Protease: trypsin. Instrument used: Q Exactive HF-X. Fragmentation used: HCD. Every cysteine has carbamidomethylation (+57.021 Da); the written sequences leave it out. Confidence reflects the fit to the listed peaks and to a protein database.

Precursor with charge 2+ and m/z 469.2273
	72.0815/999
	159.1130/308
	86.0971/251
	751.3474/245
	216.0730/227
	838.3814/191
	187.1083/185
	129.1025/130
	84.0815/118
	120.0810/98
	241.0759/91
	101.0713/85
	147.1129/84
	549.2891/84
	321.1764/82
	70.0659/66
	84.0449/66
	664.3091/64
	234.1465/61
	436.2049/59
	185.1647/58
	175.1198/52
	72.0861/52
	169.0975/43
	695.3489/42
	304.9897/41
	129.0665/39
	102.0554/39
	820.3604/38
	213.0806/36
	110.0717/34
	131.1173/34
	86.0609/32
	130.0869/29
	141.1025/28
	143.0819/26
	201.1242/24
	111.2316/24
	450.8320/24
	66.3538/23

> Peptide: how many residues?
Number of residues: 9.

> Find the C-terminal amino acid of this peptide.
K, lysine.

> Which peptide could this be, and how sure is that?
VSSDLDSSK [0.99]

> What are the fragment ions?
[(147.1129, "y1"), (234.1465, "y2"), (321.1764, "y3"), (436.2049, "y4"), (549.2891, "y5"), (751.3474, "y7"), (838.3814, "y8"), (187.1083, "b2"), (129.1025, "y1-H2O"), (130.0869, "y1-NH3"), (169.0975, "b2-H2O"), (159.1130, "a2"), (72.0815, "imm V"), (84.0815, "imm K-NH3"), (86.0971, "imm L/I")]